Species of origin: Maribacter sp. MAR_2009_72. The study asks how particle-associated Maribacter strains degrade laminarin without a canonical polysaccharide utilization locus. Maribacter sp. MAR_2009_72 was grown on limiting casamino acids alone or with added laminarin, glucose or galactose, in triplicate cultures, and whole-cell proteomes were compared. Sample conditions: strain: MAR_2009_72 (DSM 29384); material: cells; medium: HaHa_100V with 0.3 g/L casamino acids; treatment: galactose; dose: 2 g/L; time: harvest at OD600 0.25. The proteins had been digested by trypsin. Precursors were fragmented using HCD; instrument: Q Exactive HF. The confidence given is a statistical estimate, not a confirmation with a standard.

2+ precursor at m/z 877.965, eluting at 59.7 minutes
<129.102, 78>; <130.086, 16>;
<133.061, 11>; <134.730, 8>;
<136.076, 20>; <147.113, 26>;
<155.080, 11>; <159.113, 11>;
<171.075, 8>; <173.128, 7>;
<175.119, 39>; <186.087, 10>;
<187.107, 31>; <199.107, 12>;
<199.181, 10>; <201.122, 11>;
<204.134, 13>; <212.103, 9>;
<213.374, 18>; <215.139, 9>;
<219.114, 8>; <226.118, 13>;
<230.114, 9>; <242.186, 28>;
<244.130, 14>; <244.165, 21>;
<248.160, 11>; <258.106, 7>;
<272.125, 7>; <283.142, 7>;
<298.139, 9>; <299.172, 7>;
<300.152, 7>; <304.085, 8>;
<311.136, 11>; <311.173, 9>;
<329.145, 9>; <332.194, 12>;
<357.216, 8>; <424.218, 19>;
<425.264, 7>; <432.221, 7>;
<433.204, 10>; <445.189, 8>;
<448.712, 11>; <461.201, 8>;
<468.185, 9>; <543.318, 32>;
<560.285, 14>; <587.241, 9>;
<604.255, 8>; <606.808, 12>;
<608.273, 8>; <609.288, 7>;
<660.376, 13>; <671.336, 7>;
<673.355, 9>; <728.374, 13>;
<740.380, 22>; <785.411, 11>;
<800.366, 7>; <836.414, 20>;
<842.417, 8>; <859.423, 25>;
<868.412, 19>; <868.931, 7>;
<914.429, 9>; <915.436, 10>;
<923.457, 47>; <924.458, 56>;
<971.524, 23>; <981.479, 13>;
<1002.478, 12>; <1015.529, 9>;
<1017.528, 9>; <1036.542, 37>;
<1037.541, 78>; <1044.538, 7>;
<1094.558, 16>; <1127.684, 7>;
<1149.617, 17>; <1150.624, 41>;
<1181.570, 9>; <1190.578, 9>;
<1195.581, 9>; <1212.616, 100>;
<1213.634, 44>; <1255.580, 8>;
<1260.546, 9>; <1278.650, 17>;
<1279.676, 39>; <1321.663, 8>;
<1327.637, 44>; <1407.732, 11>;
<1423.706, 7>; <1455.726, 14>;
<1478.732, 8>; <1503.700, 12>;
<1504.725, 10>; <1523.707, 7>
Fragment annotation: 175.119: y1, 425.264: y3, 740.380: y5, 1002.478: y7, 1212.616: y9, 606.808: y9 2+, 1327.637: y10, 1455.726: y11, 728.374: y11 2+, 187.107: b2, 543.318: b5, 1015.529: b9, 1195.581: y9-NH3, 159.113: a2
First choice: SVLKDPLFDWEIHR
Est. probability: 0.99
Formula: C82H123N21O22; Cleavages seen: 8 of 13; Residues whose order the peaks leave open: S1-V2, P6-L7, F8-D9, W10-E11, I12-H13